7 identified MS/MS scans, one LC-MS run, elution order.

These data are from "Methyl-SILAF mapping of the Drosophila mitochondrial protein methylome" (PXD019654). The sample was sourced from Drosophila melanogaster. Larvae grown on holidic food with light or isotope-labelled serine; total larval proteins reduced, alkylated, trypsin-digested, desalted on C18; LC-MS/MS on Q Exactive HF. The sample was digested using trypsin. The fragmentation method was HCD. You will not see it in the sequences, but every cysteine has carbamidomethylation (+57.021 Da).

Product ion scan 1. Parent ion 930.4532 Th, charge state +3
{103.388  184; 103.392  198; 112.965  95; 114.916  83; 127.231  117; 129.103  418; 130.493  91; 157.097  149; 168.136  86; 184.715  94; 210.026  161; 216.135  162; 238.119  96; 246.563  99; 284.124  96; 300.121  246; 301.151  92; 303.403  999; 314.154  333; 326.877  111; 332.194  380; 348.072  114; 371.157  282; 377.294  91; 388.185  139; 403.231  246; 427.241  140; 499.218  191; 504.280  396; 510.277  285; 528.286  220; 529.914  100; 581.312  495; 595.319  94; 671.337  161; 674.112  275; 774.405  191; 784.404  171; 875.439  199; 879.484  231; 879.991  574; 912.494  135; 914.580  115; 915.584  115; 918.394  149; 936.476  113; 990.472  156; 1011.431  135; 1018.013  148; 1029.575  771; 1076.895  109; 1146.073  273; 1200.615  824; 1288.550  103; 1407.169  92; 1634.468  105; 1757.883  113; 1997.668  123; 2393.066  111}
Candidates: {"SPDAQGQAYPSAEASKPLDTPQTATEK at M+1": 0.90}
Intensity explained: 22%
Fragment ions:
{103.388  184 <unassigned>; 103.392  198 <unassigned>; 112.965  95 <unassigned>; 114.916  83 <unassigned>; 127.231  117 <unassigned>; 129.103  418 <y1-H2O>; 130.493  91 <unassigned>; 157.097  149 <a2>; 168.136  86 <unassigned>; 184.715  94 <unassigned>; 210.026  161 <unassigned>; 216.135  162 <unassigned>; 238.119  96 <unassigned>; 246.563  99 <unassigned>; 284.124  96 <unassigned>; 300.121  246 <b3>; 301.151  92 <unassigned>; 303.403  999 <unassigned>; 314.154  333 <unassigned>; 326.877  111 <unassigned>; 332.194  380 <unassigned>; 348.072  114 <unassigned>; 371.157  282 <b4>; 377.294  91 <unassigned>; 388.185  139 <unassigned>; 403.231  246 <unassigned>; 427.241  140 <unassigned>; 499.218  191 <b5>; 504.280  396 <unassigned>; 510.277  285 <unassigned>; 528.286  220 <unassigned>; 529.914  100 <unassigned>; 581.312  495 <unassigned>; 595.319  94 <unassigned>; 671.337  161 <unassigned>; 674.112  275 <unassigned>; 774.405  191 <y7>; 784.404  171 <unassigned>; 875.439  199 <y8>; 879.484  231 <unassigned>; 879.991  574 <unassigned>; 912.494  135 <unassigned>; 914.580  115 <unassigned>; 915.584  115 <unassigned>; 918.394  149 <b9>; 936.476  113 <unassigned>; 990.472  156 <y9>; 1011.431  135 <unassigned>; 1018.013  148 <unassigned>; 1029.575  771 <unassigned>; 1076.895  109 <unassigned>; 1146.073  273 <unassigned>; 1200.615  824 <y11>; 1288.550  103 <unassigned>; 1407.169  92 <unassigned>; 1634.468  105 <unassigned>; 1757.883  113 <unassigned>; 1997.668  123 <unassigned>; 2393.066  111 <unassigned>}

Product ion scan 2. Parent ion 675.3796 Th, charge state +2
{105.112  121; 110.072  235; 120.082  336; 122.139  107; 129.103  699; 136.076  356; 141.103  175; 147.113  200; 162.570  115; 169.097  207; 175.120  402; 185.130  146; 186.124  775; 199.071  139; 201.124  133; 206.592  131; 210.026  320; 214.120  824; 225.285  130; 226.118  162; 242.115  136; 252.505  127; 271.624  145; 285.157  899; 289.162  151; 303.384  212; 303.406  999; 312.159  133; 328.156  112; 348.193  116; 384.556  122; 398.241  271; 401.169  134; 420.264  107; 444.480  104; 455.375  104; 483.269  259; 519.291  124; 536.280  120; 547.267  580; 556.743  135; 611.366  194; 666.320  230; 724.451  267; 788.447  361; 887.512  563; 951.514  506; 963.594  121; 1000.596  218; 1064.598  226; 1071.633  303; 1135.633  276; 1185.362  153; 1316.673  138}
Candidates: {"NVAIYLKPM[+15.9949]QR at M+1": 0.98}
Intensity explained: 52%
Fragment ions:
{105.112  121 <unassigned>; 110.072  235 <unassigned>; 120.082  336 <unassigned>; 122.139  107 <unassigned>; 129.103  699 <unassigned>; 136.076  356 <imm. Y>; 141.103  175 <unassigned>; 147.113  200 <unassigned>; 162.570  115 <unassigned>; 169.097  207 <unassigned>; 175.120  402 <y1>; 185.130  146 <unassigned>; 186.124  775 <a2>; 199.071  139 <unassigned>; 201.124  133 <unassigned>; 206.592  131 <unassigned>; 210.026  320 <unassigned>; 214.120  824 <b2>; 225.285  130 <unassigned>; 226.118  162 <unassigned>; 242.115  136 <unassigned>; 252.505  127 <unassigned>; 271.624  145 <unassigned>; 285.157  899 <b3>; 289.162  151 <unassigned>; 303.384  212 <unassigned>; 303.406  999 <unassigned>; 312.159  133 <unassigned>; 328.156  112 <unassigned>; 348.193  116 <internal AIY>; 384.556  122 <unassigned>; 398.241  271 <b4>; 401.169  134 <unassigned>; 420.264  107 <unassigned>; 444.480  104 <unassigned>; 455.375  104 <unassigned>; 483.269  259 <y4-CH4SO>; 519.291  124 <unassigned>; 536.280  120 <unassigned>; 547.267  580 <y4>; 556.743  135 <unassigned>; 611.366  194 <y5-CH4SO>; 666.320  230 <unassigned>; 724.451  267 <y6-CH4SO>; 788.447  361 <y6>; 887.512  563 <y7-CH4SO>; 951.514  506 <y7>; 963.594  121 <unassigned>; 1000.596  218 <y8-CH4SO>; 1064.598  226 <y8>; 1071.633  303 <y9-CH4SO>; 1135.633  276 <y9>; 1185.362  153 <unassigned>; 1316.673  138 <unassigned>}

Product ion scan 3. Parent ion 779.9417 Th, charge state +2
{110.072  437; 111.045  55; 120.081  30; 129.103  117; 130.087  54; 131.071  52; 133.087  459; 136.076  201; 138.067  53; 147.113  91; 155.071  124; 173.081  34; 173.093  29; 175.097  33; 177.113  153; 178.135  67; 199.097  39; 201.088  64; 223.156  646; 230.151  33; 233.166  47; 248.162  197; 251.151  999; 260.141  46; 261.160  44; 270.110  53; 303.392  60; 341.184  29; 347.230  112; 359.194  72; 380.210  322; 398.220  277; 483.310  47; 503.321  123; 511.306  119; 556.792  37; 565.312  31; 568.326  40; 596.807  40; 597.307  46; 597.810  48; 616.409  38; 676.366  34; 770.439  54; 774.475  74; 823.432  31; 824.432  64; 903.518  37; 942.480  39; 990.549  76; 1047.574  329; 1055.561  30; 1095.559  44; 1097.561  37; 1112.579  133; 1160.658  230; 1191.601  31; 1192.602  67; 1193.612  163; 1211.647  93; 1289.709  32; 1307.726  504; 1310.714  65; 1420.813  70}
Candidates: {"HLFIGSEGTLGVVTK at M+1": 0.99}
Intensity explained: 71%
Fragment ions:
{110.072  437 <imm. H>; 111.045  55 <unassigned>; 120.081  30 <imm. F>; 129.103  117 <y1-H2O>; 130.087  54 <y1-NH3>; 131.071  52 <unassigned>; 133.087  459 <unassigned>; 136.076  201 <unassigned>; 138.067  53 <unassigned>; 147.113  91 <y1>; 155.071  124 <unassigned>; 173.081  34 <unassigned>; 173.093  29 <unassigned>; 175.097  33 <unassigned>; 177.113  153 <unassigned>; 178.135  67 <unassigned>; 199.097  39 <unassigned>; 201.088  64 <unassigned>; 223.156  646 <a2>; 230.151  33 <y2-H2O>; 233.166  47 <internal LF-CO>; 248.162  197 <y2>; 251.151  999 <b2>; 260.141  46 <unassigned>; 261.160  44 <internal LF>; 270.110  53 <unassigned>; 303.392  60 <unassigned>; 341.184  29 <unassigned>; 347.230  112 <y3>; 359.194  72 <unassigned>; 380.210  322 <b3-H2O>; 398.220  277 <b3>; 483.310  47 <a4>; 503.321  123 <y5>; 511.306  119 <b4>; 556.792  37 <b11++>; 565.312  31 <unassigned>; 568.326  40 <b5>; 596.807  40 <unassigned>; 597.307  46 <unassigned>; 597.810  48 <unassigned>; 616.409  38 <y6>; 676.366  34 <unassigned>; 770.439  54 <parent-H2O++>; 774.475  74 <y8>; 823.432  31 <unassigned>; 824.432  64 <unassigned>; 903.518  37 <y9>; 942.480  39 <b9>; 990.549  76 <y10>; 1047.574  329 <y11>; 1055.561  30 <b10>; 1095.559  44 <unassigned>; 1097.561  37 <unassigned>; 1112.579  133 <b11>; 1160.658  230 <y12>; 1191.601  31 <unassigned>; 1192.602  67 <unassigned>; 1193.612  163 <unassigned>; 1211.647  93 <b12>; 1289.709  32 <y13-H2O>; 1307.726  504 <y13>; 1310.714  65 <b13>; 1420.813  70 <y14>}

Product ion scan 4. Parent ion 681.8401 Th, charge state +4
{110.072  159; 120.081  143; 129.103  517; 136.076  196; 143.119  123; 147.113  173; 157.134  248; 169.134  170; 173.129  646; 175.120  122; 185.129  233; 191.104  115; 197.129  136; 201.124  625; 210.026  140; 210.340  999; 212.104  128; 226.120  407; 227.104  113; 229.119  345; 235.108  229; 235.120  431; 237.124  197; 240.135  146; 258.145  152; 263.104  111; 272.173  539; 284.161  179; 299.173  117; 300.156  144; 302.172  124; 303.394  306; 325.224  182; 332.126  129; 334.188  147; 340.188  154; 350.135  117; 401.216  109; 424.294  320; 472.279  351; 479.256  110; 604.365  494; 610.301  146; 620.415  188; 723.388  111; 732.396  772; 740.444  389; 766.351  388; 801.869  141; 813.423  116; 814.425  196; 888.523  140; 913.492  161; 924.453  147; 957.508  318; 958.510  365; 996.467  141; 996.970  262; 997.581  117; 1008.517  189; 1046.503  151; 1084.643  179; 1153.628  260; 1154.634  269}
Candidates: {"IDAVPHVFEIAPDNQNQYRDEPR at M+1": 0.90}
Intensity explained: 25%
Fragment ions:
{110.072  159 <imm. H>; 120.081  143 <imm. F>; 129.103  517 <unassigned>; 136.076  196 <imm. Y>; 143.119  123 <unassigned>; 147.113  173 <unassigned>; 157.134  248 <unassigned>; 169.134  170 <unassigned>; 173.129  646 <unassigned>; 175.120  122 <y1>; 185.129  233 <unassigned>; 191.104  115 <unassigned>; 197.129  136 <unassigned>; 201.124  625 <a2>; 210.026  140 <unassigned>; 210.340  999 <unassigned>; 212.104  128 <unassigned>; 226.120  407 <unassigned>; 227.104  113 <unassigned>; 229.119  345 <b2>; 235.108  229 <unassigned>; 235.120  431 <unassigned>; 237.124  197 <unassigned>; 240.135  146 <unassigned>; 258.145  152 <unassigned>; 263.104  111 <unassigned>; 272.173  539 <y2>; 284.161  179 <unassigned>; 299.173  117 <unassigned>; 300.156  144 <b3>; 302.172  124 <unassigned>; 303.394  306 <unassigned>; 325.224  182 <unassigned>; 332.126  129 <unassigned>; 334.188  147 <internal VPH>; 340.188  154 <unassigned>; 350.135  117 <unassigned>; 401.216  109 <y3>; 424.294  320 <unassigned>; 472.279  351 <unassigned>; 479.256  110 <unassigned>; 604.365  494 <unassigned>; 610.301  146 <internal PHVFE>; 620.415  188 <unassigned>; 723.388  111 <internal PHVFEI>; 732.396  772 <unassigned>; 740.444  389 <unassigned>; 766.351  388 <y12++>; 801.869  141 <y13++>; 813.423  116 <unassigned>; 814.425  196 <unassigned>; 888.523  140 <unassigned>; 913.492  161 <unassigned>; 924.453  147 <unassigned>; 957.508  318 <unassigned>; 958.510  365 <unassigned>; 996.467  141 <y16++>; 996.970  262 <y16++ 13C>; 997.581  117 <unassigned>; 1008.517  189 <b9>; 1046.503  151 <unassigned>; 1084.643  179 <unassigned>; 1153.628  260 <unassigned>; 1154.634  269 <unassigned>}

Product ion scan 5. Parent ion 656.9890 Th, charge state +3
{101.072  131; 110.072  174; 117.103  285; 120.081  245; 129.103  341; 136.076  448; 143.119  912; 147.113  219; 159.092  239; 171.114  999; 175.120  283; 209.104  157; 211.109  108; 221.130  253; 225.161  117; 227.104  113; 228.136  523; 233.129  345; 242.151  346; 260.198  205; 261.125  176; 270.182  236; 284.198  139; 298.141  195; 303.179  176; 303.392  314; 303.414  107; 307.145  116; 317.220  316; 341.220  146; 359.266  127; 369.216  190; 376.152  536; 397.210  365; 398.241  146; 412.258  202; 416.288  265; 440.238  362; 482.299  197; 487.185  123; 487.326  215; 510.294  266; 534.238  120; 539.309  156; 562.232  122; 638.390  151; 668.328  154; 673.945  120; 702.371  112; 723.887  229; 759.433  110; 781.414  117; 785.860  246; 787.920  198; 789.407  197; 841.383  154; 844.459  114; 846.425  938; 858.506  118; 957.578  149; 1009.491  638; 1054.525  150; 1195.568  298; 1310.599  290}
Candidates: {"AVVQPYDWYGSYVHQR at M+1": 0.99}
Intensity explained: 54%
Fragment ions:
{101.072  131 <imm. Q>; 110.072  174 <imm. H>; 117.103  285 <unassigned>; 120.081  245 <unassigned>; 129.103  341 <unassigned>; 136.076  448 <imm. Y>; 143.119  912 <a2>; 147.113  219 <unassigned>; 159.092  239 <imm. W>; 171.114  999 <b2>; 175.120  283 <y1>; 209.104  157 <unassigned>; 211.109  108 <unassigned>; 221.130  253 <unassigned>; 225.161  117 <unassigned>; 227.104  113 <unassigned>; 228.136  523 <internal VQ>; 233.129  345 <internal PY-CO>; 242.151  346 <unassigned>; 260.198  205 <unassigned>; 261.125  176 <internal PY>; 270.182  236 <b3>; 284.198  139 <unassigned>; 298.141  195 <unassigned>; 303.179  176 <y2>; 303.392  314 <unassigned>; 303.414  107 <unassigned>; 307.145  116 <unassigned>; 317.220  316 <unassigned>; 341.220  146 <unassigned>; 359.266  127 <unassigned>; 369.216  190 <unassigned>; 376.152  536 <internal PYD>; 397.210  365 <unassigned>; 398.241  146 <b4>; 412.258  202 <unassigned>; 416.288  265 <unassigned>; 440.238  362 <y3>; 482.299  197 <unassigned>; 487.185  123 <unassigned>; 487.326  215 <unassigned>; 510.294  266 <unassigned>; 534.238  120 <unassigned>; 539.309  156 <y4>; 562.232  122 <internal PYDW>; 638.390  151 <unassigned>; 668.328  154 <unassigned>; 673.945  120 <unassigned>; 702.371  112 <y5>; 723.887  229 <unassigned>; 759.433  110 <unassigned>; 781.414  117 <unassigned>; 785.860  246 <y12++>; 787.920  198 <unassigned>; 789.407  197 <y6>; 841.383  154 <y13-NH3++>; 844.459  114 <unassigned>; 846.425  938 <y7>; 858.506  118 <unassigned>; 957.578  149 <unassigned>; 1009.491  638 <y8>; 1054.525  150 <unassigned>; 1195.568  298 <y9>; 1310.599  290 <y10>}

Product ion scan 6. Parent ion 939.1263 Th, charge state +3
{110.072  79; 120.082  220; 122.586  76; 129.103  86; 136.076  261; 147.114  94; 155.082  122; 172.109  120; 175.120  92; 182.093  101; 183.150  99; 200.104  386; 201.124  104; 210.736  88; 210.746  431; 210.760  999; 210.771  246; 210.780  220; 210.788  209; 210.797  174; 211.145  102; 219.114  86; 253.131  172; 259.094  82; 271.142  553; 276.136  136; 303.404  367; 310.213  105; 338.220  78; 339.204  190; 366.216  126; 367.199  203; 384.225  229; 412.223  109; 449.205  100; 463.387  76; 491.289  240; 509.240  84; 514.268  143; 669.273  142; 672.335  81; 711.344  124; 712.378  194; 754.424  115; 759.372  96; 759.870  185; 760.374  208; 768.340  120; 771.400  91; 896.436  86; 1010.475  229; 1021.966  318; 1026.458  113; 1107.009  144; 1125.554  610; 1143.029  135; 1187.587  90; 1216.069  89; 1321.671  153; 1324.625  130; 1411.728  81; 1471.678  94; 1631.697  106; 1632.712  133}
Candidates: {"QAAIFAGLPTNVCCTTVNKVCSSGMK at M+1": 0.99}
Intensity explained: 40%
Fragment ions:
{110.072  79 <unassigned>; 120.082  220 <imm. F>; 122.586  76 <unassigned>; 129.103  86 <y1-H2O>; 136.076  261 <unassigned>; 147.114  94 <y1>; 155.082  122 <unassigned>; 172.109  120 <a2>; 175.120  92 <unassigned>; 182.093  101 <b2-H2O>; 183.150  99 <unassigned>; 200.104  386 <b2>; 201.124  104 <unassigned>; 210.736  88 <unassigned>; 210.746  431 <unassigned>; 210.760  999 <unassigned>; 210.771  246 <unassigned>; 210.780  220 <unassigned>; 210.788  209 <unassigned>; 210.797  174 <unassigned>; 211.145  102 <unassigned>; 219.114  86 <unassigned>; 253.131  172 <b3-H2O>; 259.094  82 <unassigned>; 271.142  553 <b3>; 276.136  136 <internal FAG>; 303.404  367 <unassigned>; 310.213  105 <unassigned>; 338.220  78 <unassigned>; 339.204  190 <internal AGLP>; 366.216  126 <b4-H2O>; 367.199  203 <b4-NH3>; 384.225  229 <b4>; 412.223  109 <internal PTNV>; 449.205  100 <unassigned>; 463.387  76 <unassigned>; 491.289  240 <unassigned>; 509.240  84 <y5>; 514.268  143 <b5-NH3>; 669.273  142 <y6>; 672.335  81 <unassigned>; 711.344  124 <unassigned>; 712.378  194 <unassigned>; 754.424  115 <b8-H2O>; 759.372  96 <unassigned>; 759.870  185 <unassigned>; 760.374  208 <unassigned>; 768.340  120 <y7>; 771.400  91 <unassigned>; 896.436  86 <y8>; 1010.475  229 <y9>; 1021.966  318 <y18++>; 1026.458  113 <unassigned>; 1107.009  144 <y20++>; 1125.554  610 <unassigned>; 1143.029  135 <unassigned>; 1187.587  90 <unassigned>; 1216.069  89 <y22++>; 1321.671  153 <unassigned>; 1324.625  130 <unassigned>; 1411.728  81 <unassigned>; 1471.678  94 <y13>; 1631.697  106 <y14>; 1632.712  133 <y14 13C>}

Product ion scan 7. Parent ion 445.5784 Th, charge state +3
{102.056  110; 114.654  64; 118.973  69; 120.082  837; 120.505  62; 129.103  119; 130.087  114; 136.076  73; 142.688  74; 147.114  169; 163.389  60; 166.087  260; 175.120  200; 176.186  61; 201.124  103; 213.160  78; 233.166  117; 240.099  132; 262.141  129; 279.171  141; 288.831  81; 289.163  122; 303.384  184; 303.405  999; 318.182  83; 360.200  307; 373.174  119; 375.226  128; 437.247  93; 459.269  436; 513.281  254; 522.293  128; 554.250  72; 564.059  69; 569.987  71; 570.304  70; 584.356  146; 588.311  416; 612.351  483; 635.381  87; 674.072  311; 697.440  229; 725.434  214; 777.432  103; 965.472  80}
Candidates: {"LSDGLFLEVANR at M+1": 0.99}
Intensity explained: 34%
Fragment ions:
{102.056  110 <imm. E>; 114.654  64 <unassigned>; 118.973  69 <unassigned>; 120.082  837 <imm. F>; 120.505  62 <unassigned>; 129.103  119 <unassigned>; 130.087  114 <unassigned>; 136.076  73 <unassigned>; 142.688  74 <unassigned>; 147.114  169 <unassigned>; 163.389  60 <unassigned>; 166.087  260 <unassigned>; 175.120  200 <y1>; 176.186  61 <unassigned>; 201.124  103 <b2>; 213.160  78 <unassigned>; 233.166  117 <unassigned>; 240.099  132 <unassigned>; 262.141  129 <unassigned>; 279.171  141 <unassigned>; 288.831  81 <unassigned>; 289.163  122 <y2>; 303.384  184 <unassigned>; 303.405  999 <unassigned>; 318.182  83 <internal GLF>; 360.200  307 <y3>; 373.174  119 <b4>; 375.226  128 <unassigned>; 437.247  93 <unassigned>; 459.269  436 <y4>; 513.281  254 <unassigned>; 522.293  128 <unassigned>; 554.250  72 <unassigned>; 564.059  69 <unassigned>; 569.987  71 <unassigned>; 570.304  70 <y5-H2O>; 584.356  146 <unassigned>; 588.311  416 <y5>; 612.351  483 <unassigned>; 635.381  87 <unassigned>; 674.072  311 <unassigned>; 697.440  229 <unassigned>; 725.434  214 <unassigned>; 777.432  103 <unassigned>; 965.472  80 <unassigned>}